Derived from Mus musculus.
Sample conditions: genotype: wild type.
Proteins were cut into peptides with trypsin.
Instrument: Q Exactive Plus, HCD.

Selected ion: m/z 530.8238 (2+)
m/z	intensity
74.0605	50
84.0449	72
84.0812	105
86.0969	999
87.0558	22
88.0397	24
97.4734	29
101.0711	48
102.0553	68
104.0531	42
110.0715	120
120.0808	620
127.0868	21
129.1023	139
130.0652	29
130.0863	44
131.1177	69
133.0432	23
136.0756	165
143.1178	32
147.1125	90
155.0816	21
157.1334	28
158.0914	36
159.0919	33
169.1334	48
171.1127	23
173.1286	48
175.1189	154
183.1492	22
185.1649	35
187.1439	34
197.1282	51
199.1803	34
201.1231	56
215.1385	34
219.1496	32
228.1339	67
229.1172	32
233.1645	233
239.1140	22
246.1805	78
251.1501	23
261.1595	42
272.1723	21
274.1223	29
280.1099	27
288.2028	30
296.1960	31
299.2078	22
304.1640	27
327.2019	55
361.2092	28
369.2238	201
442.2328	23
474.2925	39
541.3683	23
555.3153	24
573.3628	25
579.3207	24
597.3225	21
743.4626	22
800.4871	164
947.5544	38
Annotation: 147.11 [y1+], 246.18 [y2+], 361.21 [y3+], 474.29 [y4+], 573.36 [y5+], 743.46 [y7+], 800.49 [y8+], 947.55 [y9+], 261.16 [b2+], 129.10 [y1-H2O+], 130.09 [y1-NH3+], 233.16 [a2+], 143.12 [internal GL-CO], 171.11 [internal GL], 201.12 [internal LD-CO], 228.13 [internal GGL], 229.12 [internal LD], 327.20 [internal GGLV], 84.08 [imm. K-NH3], 86.10 [imm. L/I], 88.04 [imm. D], 120.08 [imm. F]
Leading candidate: LFGGLVLDVK (confidence 99%)
PTMs: none | Formula: C51H85N11O13 | Precursor mass error: +0.2 ppm | Explained intensity: 61% | Species: Mus musculus | Residues whose order the peaks leave open: G4-L5